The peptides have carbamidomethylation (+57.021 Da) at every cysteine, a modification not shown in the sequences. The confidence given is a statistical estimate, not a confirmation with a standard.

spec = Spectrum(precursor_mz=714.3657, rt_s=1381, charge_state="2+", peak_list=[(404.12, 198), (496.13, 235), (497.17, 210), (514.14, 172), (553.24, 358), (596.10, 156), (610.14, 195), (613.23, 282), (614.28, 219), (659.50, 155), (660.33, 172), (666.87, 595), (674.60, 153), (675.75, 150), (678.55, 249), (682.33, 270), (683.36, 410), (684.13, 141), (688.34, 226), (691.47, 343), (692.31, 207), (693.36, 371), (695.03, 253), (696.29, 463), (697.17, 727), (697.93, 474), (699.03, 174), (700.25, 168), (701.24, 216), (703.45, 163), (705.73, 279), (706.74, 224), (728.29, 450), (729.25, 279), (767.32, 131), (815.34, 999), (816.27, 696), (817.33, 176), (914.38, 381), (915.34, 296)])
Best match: EAQNAVSPQVQTR, fairly high, 90%
Mods: none; Elemental formula: C58H98N20O22; Precursor error: +0.3 ppm; Explained intensity: 28%; Observed mass: 1426.717 Da; Stretches of unproven order: E1-A5, P8-V10, Q11-R13
Peak labels: {"404.12": "y3", "728.29": "y6", "815.34": "y7", "914.38": "y8", "514.14": "b5", "613.23": "b6", "496.13": "b5-H2O", "596.10": "b6-NH3", "682.33": "b7-H2O", "729.25": "y6 M+1"}

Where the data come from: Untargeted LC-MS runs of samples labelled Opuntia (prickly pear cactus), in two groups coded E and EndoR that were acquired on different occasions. Proteolytic enzyme: trypsin. The method of fragmentation was CID. MS2 resolution: low (0.5 m/z tolerance).